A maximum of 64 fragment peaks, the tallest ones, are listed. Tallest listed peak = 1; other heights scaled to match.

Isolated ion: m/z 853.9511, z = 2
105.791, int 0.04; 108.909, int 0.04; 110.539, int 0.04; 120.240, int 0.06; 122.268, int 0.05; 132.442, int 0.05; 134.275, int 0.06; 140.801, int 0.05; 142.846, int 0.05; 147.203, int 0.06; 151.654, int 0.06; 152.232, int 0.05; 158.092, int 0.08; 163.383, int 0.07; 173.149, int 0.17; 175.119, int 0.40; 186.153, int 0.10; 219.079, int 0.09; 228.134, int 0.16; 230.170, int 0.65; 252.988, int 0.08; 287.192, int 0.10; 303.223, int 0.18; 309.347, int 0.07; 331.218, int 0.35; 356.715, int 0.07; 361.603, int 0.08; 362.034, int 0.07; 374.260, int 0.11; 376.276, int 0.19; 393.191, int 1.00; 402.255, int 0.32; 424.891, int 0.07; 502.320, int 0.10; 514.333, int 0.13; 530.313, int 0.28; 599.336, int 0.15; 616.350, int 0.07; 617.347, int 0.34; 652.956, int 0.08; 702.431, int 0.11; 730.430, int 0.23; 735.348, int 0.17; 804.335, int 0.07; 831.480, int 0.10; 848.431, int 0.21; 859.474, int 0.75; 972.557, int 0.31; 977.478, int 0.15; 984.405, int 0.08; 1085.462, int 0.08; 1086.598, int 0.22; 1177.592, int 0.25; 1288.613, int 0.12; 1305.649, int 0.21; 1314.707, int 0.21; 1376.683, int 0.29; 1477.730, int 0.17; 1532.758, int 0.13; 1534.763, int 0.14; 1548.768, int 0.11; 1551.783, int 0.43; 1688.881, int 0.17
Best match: [TMT6plex]-TAQSLEINLDSMR (prob. 99%)
Modifications: a TMT 6/10/11-plex tag on the N-terminus
Formula: C68[13C]4H124N19[15N]O25S
Mass error: +0.3 ppm
Intensity explained: 69%
Bonds covered: 10 of 12
Stretches of unproven order: L9-D10, S11-M12
Annotation:
175.119	y(1)
393.191	y(3)
735.348	y(6)
848.431	y(7)
977.478	y(8)
1177.592	y(10)
1305.649	y(11)
1376.683	y(12)
331.218	b(1)
402.255	b(2)
530.313	b(3)
617.347	b(4)
730.430	b(5)
859.474	b(6)
972.557	b(7)
1086.598	b(8)
1314.707	b(10)
158.092	y(1)-NH3
1288.613	y(11)-NH3
599.336	b(4)-H2O
303.223	a(1)
374.260	a(2)
502.320	a(3)
702.431	a(5)
831.480	a(6)
219.079	SM internal
228.134	IN internal
230.170	intact tag

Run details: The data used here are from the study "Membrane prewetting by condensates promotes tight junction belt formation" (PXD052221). organism=Canis lupus familiaris. Protease for the digest: trypsin. Measured on Orbitrap Fusion Lumos.